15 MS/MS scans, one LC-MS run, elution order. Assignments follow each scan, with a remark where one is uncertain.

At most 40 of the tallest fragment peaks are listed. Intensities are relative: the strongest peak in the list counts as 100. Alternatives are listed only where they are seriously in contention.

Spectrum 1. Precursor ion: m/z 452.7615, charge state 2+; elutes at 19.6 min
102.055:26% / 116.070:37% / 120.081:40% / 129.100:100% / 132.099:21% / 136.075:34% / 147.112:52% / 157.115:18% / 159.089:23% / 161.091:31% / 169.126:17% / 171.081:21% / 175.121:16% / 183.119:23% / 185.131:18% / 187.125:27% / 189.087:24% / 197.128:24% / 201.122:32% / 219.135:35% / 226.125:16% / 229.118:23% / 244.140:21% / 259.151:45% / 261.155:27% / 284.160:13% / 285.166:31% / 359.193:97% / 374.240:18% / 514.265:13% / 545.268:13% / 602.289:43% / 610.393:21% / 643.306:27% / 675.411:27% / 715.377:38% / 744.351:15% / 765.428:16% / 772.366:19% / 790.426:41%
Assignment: LDTSILNK at M+1
Confidence: 0.98
Alternative assignments: none found
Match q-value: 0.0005
Assignments: 147.11 -> y1+; 201.12 -> a2+; 229.12 -> b2+; 261.16 -> y2+; 374.24 -> y3+; 675.41 -> y6+; 790.43 -> y7+

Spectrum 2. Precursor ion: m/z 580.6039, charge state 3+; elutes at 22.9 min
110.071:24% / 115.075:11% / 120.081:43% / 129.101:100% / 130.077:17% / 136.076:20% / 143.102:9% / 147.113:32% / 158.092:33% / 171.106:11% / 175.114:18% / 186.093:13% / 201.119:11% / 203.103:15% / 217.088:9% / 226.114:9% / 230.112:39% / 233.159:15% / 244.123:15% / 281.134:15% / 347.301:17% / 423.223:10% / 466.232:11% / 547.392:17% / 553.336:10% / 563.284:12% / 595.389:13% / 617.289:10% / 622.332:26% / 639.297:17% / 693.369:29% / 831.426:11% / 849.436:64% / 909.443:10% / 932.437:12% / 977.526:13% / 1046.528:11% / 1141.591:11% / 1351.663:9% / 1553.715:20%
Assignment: NASDNEMKPLTDFEK at M+1
Confidence: 0.98
Alternative assignments: none found
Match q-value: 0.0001
Assignments: 120.08 -> imm. F; 129.10 -> y1-H2O+; 147.11 -> y1+; 158.09 -> a2+; 423.22 -> y3+; 639.30 -> y5+; 831.43 -> y7-H2O+; 849.44 -> y7+; 977.53 -> y8+; 1351.66 -> y11+; 1553.72 -> y13+

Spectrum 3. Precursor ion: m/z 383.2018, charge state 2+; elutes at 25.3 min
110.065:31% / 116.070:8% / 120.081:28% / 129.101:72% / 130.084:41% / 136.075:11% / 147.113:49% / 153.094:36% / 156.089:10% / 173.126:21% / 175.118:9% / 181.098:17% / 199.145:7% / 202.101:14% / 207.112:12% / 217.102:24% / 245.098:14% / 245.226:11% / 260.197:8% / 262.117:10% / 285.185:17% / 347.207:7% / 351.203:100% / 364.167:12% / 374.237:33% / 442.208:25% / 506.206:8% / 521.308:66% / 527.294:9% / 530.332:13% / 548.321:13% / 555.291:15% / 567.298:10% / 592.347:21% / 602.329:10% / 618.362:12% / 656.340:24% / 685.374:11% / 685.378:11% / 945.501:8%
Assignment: [Delta:H(2)C(2)]-M[Oxidation]AFGGLK
Confidence: 0.85
Alternative assignments: none found
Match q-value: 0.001
Assignments: 120.08 -> imm. F; 129.10 -> y1-H2O+; 130.08 -> y1-NH3+; 147.11 -> y1+; 181.10 -> b2-CH4SO+; 217.10 -> a2+; 245.10 -> b2+; 260.20 -> y2+; 262.12 -> internal FGG; 351.20 -> precursor-CH4SO++; 364.17 -> a3+; 374.24 -> y4+; 442.21 -> b5-CH4SO+; 506.21 -> b5+; 521.31 -> y5+; 555.29 -> b6-CH4SO+; 592.35 -> y6+

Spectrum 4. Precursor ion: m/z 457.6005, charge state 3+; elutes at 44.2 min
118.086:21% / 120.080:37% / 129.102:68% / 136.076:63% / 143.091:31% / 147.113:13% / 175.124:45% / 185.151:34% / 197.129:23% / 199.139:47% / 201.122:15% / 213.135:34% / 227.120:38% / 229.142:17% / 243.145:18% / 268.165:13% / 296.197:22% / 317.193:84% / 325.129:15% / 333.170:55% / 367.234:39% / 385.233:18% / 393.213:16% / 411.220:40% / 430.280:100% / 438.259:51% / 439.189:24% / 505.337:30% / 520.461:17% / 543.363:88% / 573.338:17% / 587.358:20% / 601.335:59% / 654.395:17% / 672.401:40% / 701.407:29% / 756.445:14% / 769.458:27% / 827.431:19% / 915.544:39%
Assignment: APVVAYPELIAAR at M+1
Confidence: 0.99
Alternative assignments: none found
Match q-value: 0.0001
Assignments: 136.08 -> imm. Y; 197.13 -> internal PV; 268.17 -> b3+; 296.20 -> internal PVV; 317.19 -> y3+; 367.23 -> b4+; 385.23 -> y7++; 430.28 -> y4+; 543.36 -> y5+; 573.34 -> a6+; 601.34 -> b6+; 654.40 -> y6-H2O+; 672.40 -> y6+; 769.46 -> y7+; 827.43 -> b8+

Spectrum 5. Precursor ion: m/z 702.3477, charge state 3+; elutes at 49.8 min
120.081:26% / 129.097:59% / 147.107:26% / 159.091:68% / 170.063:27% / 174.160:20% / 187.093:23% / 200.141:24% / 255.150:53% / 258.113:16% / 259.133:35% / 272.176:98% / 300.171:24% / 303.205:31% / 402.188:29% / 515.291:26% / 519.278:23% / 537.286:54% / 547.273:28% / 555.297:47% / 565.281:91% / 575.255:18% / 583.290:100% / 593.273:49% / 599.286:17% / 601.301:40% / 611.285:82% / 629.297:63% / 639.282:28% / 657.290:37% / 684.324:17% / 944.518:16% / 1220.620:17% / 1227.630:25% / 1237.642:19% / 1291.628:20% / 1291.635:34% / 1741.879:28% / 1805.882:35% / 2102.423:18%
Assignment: WLSGEQLAEM[Oxidation]YHELVK[Formyl]K
Confidence: 0.40
Alternative assignments: none found
Assignments: 159.09 -> imm. W; 272.18 -> a2+; 300.17 -> b2+; 303.21 -> y2+; 537.29 -> y8-H2O++; 944.52 -> y7+; 1220.62 -> y9+; 1291.64 -> y10+; 1741.88 -> y15-CH4SO+; 1805.88 -> y15+

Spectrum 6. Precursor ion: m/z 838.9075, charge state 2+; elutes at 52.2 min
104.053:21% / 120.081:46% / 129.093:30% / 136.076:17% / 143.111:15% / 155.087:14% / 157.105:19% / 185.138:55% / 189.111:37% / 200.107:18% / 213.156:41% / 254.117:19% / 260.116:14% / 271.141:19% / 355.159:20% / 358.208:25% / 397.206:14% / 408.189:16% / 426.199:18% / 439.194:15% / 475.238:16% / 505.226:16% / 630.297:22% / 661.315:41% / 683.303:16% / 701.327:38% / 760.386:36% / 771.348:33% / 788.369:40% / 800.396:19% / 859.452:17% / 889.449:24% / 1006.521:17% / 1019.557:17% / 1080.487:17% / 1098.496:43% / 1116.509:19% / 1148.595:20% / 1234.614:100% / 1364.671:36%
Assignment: GAAAANFNAPGSSLMGAVA
Confidence: 0.60
Alternative assignments: none found
Assignments: 104.05 -> imm. M; 120.08 -> imm. F; 271.14 -> b4+; 439.19 -> b6-NH3+; 771.35 -> b9-NH3+; 788.37 -> b9+; 889.45 -> y10+; 1098.50 -> b13-H2O+; 1116.51 -> b13+

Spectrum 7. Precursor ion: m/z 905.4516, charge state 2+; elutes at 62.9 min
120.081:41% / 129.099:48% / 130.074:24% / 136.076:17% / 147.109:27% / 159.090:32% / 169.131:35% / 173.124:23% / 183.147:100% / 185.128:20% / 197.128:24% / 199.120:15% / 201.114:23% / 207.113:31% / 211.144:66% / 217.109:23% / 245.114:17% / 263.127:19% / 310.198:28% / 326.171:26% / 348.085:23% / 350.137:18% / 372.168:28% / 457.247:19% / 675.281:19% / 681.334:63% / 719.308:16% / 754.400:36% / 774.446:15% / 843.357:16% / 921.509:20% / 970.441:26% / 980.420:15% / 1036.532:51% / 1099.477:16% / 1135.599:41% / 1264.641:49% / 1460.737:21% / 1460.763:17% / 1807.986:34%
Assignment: SFDPVEVDFSQVIEAK
Confidence: 0.90
Alternative assignments: none found
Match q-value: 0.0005
Assignments: 120.08 -> imm. F; 207.11 -> a2+; 326.17 -> internal PVE; 350.14 -> b3+; 774.45 -> y7+; 921.51 -> y8+; 1036.53 -> y9+; 1135.60 -> y10+; 1264.64 -> y11+; 1460.76 -> y13+

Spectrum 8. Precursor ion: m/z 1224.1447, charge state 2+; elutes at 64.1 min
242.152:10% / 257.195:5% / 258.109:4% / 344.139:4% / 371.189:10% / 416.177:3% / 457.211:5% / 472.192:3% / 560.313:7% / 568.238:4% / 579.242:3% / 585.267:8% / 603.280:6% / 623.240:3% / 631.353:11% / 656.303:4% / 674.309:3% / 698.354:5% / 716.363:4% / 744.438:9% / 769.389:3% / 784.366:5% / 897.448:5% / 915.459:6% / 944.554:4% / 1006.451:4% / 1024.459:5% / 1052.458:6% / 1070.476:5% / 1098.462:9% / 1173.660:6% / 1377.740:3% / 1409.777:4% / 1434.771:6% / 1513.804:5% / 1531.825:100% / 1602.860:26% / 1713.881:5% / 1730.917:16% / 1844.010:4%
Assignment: LQEMTIQAPGGFTQSIIAGTLNR at M+1
Confidence: 0.99
Alternative assignments: none found
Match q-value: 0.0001
Assignments: 242.15 -> b2+; 258.11 -> internal QE; 371.19 -> b3+; 560.31 -> y5+; 585.27 -> b5-H2O+; 603.28 -> b5+; 631.35 -> y6+; 698.35 -> b6-H2O+; 716.36 -> b6+; 744.44 -> y7+; 897.45 -> b8-H2O+; 915.46 -> b8+; 944.55 -> y9+; 1173.66 -> y11+; 1377.74 -> y13+; 1434.77 -> y14+; 1513.80 -> y15-H2O+; 1531.83 -> y15+; 1602.86 -> y16+; 1713.88 -> y17-NH3+; 1730.92 -> y17+; 1844.01 -> y18+

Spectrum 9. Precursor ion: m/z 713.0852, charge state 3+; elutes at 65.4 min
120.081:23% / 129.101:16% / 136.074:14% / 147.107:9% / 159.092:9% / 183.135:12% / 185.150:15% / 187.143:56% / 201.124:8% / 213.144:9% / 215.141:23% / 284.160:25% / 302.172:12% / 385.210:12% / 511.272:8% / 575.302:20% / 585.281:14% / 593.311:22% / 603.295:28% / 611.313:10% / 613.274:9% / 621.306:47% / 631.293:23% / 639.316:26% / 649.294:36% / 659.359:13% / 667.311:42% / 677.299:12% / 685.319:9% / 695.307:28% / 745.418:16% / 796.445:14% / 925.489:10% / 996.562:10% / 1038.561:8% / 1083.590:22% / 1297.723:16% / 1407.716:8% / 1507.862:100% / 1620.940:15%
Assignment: TISTIIPITLSSIHSIGNIR at M+1
Confidence: 0.90
Alternative assignments: none found
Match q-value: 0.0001
Assignments: 187.14 -> a2+; 215.14 -> b2+; 284.16 -> b3-H2O+; 302.17 -> b3+; 385.21 -> b4-H2O+; 796.45 -> y7+; 996.56 -> y9+; 1083.59 -> y10+; 1297.72 -> y12+; 1507.86 -> y14+; 1620.94 -> y15+

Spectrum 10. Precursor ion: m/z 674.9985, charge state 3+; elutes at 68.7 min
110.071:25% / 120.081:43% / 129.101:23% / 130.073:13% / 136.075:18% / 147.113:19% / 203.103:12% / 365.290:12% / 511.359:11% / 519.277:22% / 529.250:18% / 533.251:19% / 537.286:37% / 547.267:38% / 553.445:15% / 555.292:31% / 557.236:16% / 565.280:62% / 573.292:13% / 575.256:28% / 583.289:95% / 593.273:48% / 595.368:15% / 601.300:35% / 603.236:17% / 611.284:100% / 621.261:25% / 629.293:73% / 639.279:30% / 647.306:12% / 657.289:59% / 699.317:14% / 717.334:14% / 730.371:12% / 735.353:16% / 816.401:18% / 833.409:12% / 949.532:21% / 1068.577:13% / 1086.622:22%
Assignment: RFDNPSVVSDFYLMFGK at M+1
Confidence: 0.60
Alternative assignments: none found
Assignments: 120.08 -> imm. F; 129.10 -> y1-H2O+; 136.08 -> imm. Y; 147.11 -> y1+; 533.25 -> b4+; 699.32 -> b6-H2O+; 717.33 -> b6+; 816.40 -> b7+

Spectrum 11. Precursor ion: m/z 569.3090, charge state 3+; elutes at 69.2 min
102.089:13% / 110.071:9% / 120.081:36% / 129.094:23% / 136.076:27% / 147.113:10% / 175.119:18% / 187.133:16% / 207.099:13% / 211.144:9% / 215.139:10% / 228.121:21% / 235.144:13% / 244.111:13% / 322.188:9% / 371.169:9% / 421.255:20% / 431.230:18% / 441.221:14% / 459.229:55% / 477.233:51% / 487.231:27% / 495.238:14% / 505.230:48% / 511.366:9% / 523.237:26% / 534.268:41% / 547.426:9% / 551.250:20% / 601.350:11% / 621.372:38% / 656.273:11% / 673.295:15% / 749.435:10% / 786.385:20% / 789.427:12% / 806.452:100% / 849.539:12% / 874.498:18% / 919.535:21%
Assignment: MNEALNLLGQSIVFR at M+1
Confidence: 0.99
Alternative assignments: none found
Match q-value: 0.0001
Assignments: 120.08 -> imm. F; 175.12 -> y1+; 322.19 -> y2+; 421.26 -> y3+; 621.37 -> y5+; 656.27 -> b6-NH3+; 673.30 -> b6+; 749.44 -> y6+; 786.39 -> b7+; 789.43 -> y7-NH3+; 806.45 -> y7+; 919.54 -> y8+

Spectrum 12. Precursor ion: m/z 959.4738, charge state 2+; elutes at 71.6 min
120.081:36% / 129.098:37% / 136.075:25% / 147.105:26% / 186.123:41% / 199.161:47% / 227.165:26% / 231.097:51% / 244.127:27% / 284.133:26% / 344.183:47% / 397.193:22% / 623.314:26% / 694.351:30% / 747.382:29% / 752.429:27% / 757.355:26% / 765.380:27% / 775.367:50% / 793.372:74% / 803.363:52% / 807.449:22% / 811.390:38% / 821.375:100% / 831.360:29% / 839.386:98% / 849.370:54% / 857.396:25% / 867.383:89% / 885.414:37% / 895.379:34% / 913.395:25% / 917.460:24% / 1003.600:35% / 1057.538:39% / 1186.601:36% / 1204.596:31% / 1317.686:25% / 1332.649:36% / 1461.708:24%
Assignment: TELIEQFSYLAGNAFSK
Confidence: 0.90
Alternative assignments: none found
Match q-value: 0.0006
Assignments: 120.08 -> imm. F; 136.08 -> imm. Y; 231.10 -> b2+; 344.18 -> b3+; 623.31 -> y6+; 694.35 -> y7+; 807.45 -> y8+; 1057.54 -> y10+; 1186.60 -> y11-H2O+; 1204.60 -> y11+; 1332.65 -> y12+; 1461.71 -> y13+

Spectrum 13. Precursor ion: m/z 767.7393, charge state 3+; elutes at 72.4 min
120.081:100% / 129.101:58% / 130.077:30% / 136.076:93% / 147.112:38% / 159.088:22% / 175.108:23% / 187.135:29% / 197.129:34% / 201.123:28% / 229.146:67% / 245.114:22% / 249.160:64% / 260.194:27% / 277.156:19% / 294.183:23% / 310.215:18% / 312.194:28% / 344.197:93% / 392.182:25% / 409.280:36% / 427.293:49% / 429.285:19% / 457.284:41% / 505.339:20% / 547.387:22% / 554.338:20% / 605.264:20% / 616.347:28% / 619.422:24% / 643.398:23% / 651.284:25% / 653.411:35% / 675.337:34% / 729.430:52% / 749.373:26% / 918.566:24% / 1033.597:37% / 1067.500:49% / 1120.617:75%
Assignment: IYDIDKDGFISN[Deamidated]GELFIVLK at M+1
Confidence: 0.75
Alternative assignments: none found
Assignments: 120.08 -> imm. F; 129.10 -> y1-H2O+; 136.08 -> imm. Y; 147.11 -> y1+; 249.16 -> a2+; 260.19 -> y2+; 277.16 -> b2+; 310.22 -> y5++; 392.18 -> b3+; 619.42 -> y5+; 918.57 -> y8+; 1033.60 -> y9+; 1067.50 -> b9+; 1120.62 -> y10+

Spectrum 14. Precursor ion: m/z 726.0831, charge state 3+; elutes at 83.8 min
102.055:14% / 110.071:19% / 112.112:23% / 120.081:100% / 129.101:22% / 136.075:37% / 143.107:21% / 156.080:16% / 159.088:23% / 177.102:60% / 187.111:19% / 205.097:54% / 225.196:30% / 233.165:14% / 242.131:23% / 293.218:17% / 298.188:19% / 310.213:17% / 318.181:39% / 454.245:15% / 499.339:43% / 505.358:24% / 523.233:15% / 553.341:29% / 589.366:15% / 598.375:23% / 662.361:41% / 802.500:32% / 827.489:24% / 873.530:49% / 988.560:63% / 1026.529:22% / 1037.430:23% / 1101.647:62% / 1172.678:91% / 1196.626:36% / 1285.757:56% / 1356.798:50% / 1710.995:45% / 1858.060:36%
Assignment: GFLFGPSLALAIDAGFVPVRK at M+1
Confidence: 0.99
Alternative assignments: none found
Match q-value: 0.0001
Assignments: 120.08 -> imm. F; 129.10 -> y1-H2O+; 177.10 -> a2+; 205.10 -> b2+; 318.18 -> b3+; 499.34 -> y4+; 802.50 -> y7+; 827.49 -> y16++; 873.53 -> y8+; 988.56 -> y9+; 1101.65 -> y10+; 1172.68 -> y11+; 1285.76 -> y12+; 1356.80 -> y13+; 1711.00 -> y17+; 1858.06 -> y18+

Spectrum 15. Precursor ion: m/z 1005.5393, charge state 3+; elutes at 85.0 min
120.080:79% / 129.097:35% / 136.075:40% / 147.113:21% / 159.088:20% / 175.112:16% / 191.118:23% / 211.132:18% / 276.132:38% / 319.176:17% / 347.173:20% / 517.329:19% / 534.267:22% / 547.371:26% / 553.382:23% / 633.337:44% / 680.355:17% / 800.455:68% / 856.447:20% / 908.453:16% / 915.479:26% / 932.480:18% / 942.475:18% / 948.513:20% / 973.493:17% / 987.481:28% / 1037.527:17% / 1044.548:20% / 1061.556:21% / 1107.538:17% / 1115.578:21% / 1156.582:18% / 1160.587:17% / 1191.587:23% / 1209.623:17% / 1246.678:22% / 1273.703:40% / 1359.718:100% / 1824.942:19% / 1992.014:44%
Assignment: AFGAYVIWIPHVEAVPFISDPSGILEGK at M+2
Confidence: 0.90
Alternative assignments: none found
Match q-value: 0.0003
Assignments: 120.08 -> imm. F; 136.08 -> imm. Y; 147.11 -> y1+; 191.12 -> a2+; 276.13 -> b3+; 319.18 -> a4+; 347.17 -> b4+; 534.27 -> internal PHVEA; 633.34 -> internal PHVEAV; 680.36 -> y13++; 800.46 -> y8+; 908.45 -> b8+; 915.48 -> y9+; 1044.55 -> y20-NH3++; 1115.58 -> y11+; 1359.72 -> y13+; 1992.01 -> y19+

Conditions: Peptides were generated by digestion with trypsin.